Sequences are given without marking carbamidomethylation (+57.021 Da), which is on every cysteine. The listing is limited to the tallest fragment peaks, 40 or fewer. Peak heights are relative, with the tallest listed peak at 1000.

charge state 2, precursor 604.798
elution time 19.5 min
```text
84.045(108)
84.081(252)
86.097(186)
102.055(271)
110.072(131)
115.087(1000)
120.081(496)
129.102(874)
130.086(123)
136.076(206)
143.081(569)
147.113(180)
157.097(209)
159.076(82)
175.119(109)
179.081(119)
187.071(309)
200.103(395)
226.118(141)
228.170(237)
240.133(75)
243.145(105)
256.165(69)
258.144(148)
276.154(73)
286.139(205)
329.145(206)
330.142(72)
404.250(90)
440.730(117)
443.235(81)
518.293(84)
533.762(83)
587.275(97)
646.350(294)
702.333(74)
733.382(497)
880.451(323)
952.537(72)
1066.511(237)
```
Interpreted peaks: 147.11 y1 +K, 276.15 y2 +E, 404.25 y3 +K, 518.29 y4 +N, 646.35 y6 +GA, 733.38 y7 +S, 880.45 y8 +F, 440.73 y8++, 1066.51 y10 +GE, 533.76 y10++, 143.08 b1 +(carb)-V, 200.10 b2 +G, 329.15 b3 +E, 129.10 y1-H2O, 130.09 y1-NH3, 258.14 y2-H2O, 115.09 a1, 159.08 int. GE-CO, 187.07 int. GE, 243.15 int. NK, 330.14 int. SGAN, 84.05 E-H2O immonium, 84.08 K-NH3 immonium, 102.06 E immonium, 120.08 F immonium
Top candidate: (carb)-VGEFSGANKEK
Assignment confidence: 99%
Modified residues: carbamylation on the N-terminus
Molecular formula: C51H81N15O19
Theoretical neutral mass: 1207.5833 Da
Intensity explained: 78%
Bonds covered: 9 of 10
Taxon: Homo sapiens
Observed mass: 1207.581 Da
Residues whose order the peaks leave open: G6-A7

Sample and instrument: Biological source: Homo sapiens. Protease: trypsin. Fragmentation type: HCD.